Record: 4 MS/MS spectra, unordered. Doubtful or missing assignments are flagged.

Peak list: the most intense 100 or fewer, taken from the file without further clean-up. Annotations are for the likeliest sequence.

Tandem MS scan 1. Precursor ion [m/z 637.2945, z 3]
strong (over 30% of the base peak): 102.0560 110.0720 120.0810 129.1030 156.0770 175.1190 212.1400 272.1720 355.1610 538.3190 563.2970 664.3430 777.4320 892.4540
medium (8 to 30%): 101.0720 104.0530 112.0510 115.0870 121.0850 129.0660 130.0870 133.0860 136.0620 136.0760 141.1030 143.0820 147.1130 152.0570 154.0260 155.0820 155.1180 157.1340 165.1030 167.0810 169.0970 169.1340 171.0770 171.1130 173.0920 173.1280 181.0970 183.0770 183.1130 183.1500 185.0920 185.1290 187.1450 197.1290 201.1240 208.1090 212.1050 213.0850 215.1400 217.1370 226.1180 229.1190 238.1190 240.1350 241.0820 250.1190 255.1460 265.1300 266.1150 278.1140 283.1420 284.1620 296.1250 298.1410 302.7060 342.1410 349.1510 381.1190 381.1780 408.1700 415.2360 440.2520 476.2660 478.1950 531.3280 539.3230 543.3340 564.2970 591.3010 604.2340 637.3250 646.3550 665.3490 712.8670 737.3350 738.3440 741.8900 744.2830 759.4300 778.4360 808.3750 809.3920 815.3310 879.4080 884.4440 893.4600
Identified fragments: none made
Proposed peptide: not identified

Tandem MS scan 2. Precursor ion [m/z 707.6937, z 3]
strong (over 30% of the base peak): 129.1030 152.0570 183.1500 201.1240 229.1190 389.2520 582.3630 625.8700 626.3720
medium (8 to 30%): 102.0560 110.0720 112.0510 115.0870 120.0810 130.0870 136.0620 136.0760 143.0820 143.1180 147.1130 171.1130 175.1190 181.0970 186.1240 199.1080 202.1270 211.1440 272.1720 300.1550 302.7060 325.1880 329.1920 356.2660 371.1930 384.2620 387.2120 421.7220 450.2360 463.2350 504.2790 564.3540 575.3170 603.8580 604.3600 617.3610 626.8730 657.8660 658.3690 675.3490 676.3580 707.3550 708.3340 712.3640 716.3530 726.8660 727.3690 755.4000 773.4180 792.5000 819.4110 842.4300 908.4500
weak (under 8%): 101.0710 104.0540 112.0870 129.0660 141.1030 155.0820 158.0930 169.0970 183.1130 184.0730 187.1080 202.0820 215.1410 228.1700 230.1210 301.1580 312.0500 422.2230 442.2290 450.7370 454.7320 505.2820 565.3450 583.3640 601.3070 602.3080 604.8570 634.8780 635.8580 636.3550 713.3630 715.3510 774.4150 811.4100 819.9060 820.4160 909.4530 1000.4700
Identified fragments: 147.1130 y1, 389.2520 y4, 504.2790 y5, 819.4110 y17^2, 625.8700 b14^2, 129.1030 y1-H2O, 130.0870 y1-NH3, 186.1240 y2-H2O, 187.1080 y2-NH3, 617.3610 b14-NH3^2, 102.0560 imm E, 112.0870 imm R-NH3, 505.2820 y5 13C, 626.3720 b14^2 13C, 626.8730 b14^2 13C2, 819.9060 y17^2 13C
Proposed peptide: VVVGEGGRVLLGGGET[Phospho]GDGKGK
Confidence: very low
Alternative assignments: KVGVPTPINS[Phospho]STSPTANGGKK picked at isotope +1 (very low)

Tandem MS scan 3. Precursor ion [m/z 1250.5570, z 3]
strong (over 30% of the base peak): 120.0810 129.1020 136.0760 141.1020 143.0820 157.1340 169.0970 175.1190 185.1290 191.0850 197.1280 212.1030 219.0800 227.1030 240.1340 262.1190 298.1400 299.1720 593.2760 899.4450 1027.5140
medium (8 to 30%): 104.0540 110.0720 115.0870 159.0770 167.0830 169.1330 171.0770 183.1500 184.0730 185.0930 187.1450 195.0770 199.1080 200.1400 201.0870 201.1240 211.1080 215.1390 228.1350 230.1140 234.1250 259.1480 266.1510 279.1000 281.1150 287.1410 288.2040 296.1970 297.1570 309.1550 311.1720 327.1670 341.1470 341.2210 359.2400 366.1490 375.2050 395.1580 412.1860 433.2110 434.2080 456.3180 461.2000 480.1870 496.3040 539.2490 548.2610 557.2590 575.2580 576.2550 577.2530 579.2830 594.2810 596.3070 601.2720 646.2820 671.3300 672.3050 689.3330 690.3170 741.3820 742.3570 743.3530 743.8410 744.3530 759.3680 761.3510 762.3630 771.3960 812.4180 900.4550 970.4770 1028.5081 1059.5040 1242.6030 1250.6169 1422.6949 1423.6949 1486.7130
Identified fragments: none made
Proposed peptide: not identified

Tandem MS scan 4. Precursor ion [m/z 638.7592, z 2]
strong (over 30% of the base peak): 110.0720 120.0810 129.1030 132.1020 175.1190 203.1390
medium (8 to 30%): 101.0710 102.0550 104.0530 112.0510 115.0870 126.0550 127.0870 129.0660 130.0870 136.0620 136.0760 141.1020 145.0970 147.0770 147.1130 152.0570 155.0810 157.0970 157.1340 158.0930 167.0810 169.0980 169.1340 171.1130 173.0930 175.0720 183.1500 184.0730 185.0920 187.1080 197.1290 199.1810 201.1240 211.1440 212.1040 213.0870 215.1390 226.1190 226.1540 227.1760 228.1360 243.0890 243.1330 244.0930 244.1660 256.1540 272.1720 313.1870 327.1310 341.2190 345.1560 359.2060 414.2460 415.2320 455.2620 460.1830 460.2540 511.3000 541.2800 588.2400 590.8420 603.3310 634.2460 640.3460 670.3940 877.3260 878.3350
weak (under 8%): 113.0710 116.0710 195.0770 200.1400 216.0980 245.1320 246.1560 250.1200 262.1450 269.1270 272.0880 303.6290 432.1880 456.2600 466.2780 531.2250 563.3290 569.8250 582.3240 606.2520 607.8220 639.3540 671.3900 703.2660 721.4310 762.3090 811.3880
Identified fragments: 132.1020 y1, 203.1390 y2, 175.0720 b2, 272.0880 b3-H2O, 634.2460 b7-H3PO4, 762.3090 b8-H3PO4, 877.3260 b9-H3PO4, 147.0770 a2, 101.0710 imm Q, 120.0810 imm F, 878.3350 b9-H3PO4 13C
Proposed peptide: SSDGAS[Phospho]FQDVAL
Confidence: high
Alternative assignments: none
Formula: C50H78N13O24P | Protein match: Chitin biosynthesis protein CHS5 (NCU07435, Q7SF18) | Organism: Neurospora crassa | Order not shown by the fragments: D3-V10

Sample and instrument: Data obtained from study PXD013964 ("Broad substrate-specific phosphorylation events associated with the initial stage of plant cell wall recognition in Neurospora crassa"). Species of origin: Neurospora crassa. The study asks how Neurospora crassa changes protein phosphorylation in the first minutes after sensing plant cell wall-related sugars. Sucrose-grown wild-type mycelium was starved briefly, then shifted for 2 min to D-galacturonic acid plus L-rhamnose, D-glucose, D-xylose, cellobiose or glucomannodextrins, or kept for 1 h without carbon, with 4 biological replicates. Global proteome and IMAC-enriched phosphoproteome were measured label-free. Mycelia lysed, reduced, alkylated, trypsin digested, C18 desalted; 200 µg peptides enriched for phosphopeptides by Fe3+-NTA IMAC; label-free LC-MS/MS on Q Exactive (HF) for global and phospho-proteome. Proteolysis was carried out with trypsin.